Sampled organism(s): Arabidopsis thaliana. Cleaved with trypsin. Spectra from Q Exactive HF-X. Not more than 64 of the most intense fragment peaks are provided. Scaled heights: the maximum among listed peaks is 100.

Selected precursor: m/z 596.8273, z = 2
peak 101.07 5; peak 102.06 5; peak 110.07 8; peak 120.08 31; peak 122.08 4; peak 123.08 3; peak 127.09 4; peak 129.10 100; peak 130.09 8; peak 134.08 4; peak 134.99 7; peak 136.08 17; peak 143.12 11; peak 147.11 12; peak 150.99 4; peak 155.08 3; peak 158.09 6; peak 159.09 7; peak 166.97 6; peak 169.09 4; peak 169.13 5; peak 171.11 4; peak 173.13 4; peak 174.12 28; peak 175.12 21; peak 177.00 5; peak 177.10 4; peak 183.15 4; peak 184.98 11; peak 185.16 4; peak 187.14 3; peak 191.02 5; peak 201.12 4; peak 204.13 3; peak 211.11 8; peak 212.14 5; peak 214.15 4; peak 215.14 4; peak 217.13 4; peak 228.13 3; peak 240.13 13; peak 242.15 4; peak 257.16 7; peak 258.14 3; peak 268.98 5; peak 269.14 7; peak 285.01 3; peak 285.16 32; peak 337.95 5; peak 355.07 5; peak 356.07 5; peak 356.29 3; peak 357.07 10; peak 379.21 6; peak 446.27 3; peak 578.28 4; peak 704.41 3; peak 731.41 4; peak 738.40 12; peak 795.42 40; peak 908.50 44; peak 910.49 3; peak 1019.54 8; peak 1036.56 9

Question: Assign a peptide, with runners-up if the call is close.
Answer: [Carbamidomethyl]-VQLGPYVFGR (confidence 90%)

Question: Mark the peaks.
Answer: imm(Q) at 101.07, imm(F) at 120.08, int. GP-CO at 127.09, a(1) at 129.10, imm(Y) at 136.08, int. LG-CO at 143.12, int. GP at 155.08, y(1)-NH3 at 158.09, int. LG at 171.11, y(1) at 175.12, int. QL-CO at 214.15, int. QL at 242.15, a(2) at 257.16, b(2) at 285.16, y(3) at 379.21, y(6) at 738.40, y(7) at 795.42, y(8) at 908.50, y(9)-NH3 at 1019.54, y(9) at 1036.56

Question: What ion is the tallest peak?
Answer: At m/z 129.10: a(1), corresponding to the first residue (V), charge 1+, minus CO.

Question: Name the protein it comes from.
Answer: rRNA biogenesis protein RRP5 (RRP5, F4J8K6), residues 1279 to 1288; the same sequence is also encoded elsewhere (other genes: 4).

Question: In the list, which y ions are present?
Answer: y1, y3, y6, y7, y8 and y9.